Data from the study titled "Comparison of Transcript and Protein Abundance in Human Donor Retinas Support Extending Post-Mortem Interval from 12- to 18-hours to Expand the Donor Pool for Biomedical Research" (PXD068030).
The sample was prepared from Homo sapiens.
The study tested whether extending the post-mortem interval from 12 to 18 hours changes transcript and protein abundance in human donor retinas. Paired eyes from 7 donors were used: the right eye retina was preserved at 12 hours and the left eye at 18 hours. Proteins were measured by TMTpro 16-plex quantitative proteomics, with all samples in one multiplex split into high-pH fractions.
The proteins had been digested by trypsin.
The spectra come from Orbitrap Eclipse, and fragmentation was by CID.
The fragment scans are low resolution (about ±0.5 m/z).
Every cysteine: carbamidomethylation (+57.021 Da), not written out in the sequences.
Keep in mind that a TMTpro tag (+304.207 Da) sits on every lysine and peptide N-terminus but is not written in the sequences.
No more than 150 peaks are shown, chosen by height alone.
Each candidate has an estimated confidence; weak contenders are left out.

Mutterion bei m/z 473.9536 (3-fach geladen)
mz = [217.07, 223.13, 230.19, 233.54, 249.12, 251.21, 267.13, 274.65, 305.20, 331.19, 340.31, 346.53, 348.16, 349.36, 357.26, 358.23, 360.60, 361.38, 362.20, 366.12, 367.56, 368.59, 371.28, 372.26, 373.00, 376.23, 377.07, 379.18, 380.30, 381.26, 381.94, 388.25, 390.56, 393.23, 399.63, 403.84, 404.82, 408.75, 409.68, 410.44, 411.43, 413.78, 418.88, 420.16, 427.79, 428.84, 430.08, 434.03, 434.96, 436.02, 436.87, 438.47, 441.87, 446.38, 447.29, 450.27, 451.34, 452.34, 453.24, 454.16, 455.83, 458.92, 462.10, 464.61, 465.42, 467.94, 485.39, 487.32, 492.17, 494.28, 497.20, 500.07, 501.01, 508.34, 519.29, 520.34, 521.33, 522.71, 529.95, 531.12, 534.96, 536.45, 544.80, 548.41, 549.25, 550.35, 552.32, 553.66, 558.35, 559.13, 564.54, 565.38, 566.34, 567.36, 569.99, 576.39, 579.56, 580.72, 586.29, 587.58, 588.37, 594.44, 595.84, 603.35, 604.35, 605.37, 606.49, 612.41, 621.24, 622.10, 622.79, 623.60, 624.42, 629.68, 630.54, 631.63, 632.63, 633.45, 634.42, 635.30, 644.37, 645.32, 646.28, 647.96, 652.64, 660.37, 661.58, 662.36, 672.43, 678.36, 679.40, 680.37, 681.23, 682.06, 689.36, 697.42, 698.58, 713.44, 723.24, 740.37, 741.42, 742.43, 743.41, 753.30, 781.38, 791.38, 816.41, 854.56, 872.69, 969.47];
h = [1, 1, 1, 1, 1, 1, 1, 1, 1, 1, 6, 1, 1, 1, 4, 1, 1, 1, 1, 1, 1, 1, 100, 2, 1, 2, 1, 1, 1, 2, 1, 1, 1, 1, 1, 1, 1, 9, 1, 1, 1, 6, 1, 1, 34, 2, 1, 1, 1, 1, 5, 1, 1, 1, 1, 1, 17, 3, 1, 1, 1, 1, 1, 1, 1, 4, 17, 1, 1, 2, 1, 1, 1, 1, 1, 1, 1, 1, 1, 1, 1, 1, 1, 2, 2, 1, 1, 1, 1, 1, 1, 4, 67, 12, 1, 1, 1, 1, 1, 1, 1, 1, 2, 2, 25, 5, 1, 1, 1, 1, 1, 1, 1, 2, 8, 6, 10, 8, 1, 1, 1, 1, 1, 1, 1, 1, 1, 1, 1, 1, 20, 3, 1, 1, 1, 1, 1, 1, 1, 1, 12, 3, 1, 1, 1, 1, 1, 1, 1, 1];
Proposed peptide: AVEHIN(+0.98)K
Reliability: 99%
Calculated monoisotopic mass: 1418.8379 Da; Precursor mass error: +0.8 ppm; Explained intensity: 74%; From protein: Alpha-enolase (ENO1, P06733); Position in protein: 65-71; Organism: Homo sapiens; Neutral mass: 1418.839 Da; Residues the ladder does not order: V2-E3
Peak annotations:
| m/z | ion |
|---|---|
| 371.28 | b4++ |
| 566.34 | y2+ |
| 427.79 | b5++ |
| 604.35 | b3+ |
| 679.40 | y3+ |
| 485.39 | b6++ |
| 451.34 | y1+ |
| 741.42 | b4+ |
| 567.36 | y2+ isotope |
| 408.75 | y4++ |
| 340.31 | y3++ |
| 605.37 | b3+ isotope |
| 467.94 | precursor-H2O+++ |
| 742.43 | b4+ isotope |
| 680.37 | y3+ isotope |
| 452.34 | y1+ isotope |
| 376.23 | b1+ |
| 548.41 | y2-H2O+ |
| 377.07 | b1+ isotope |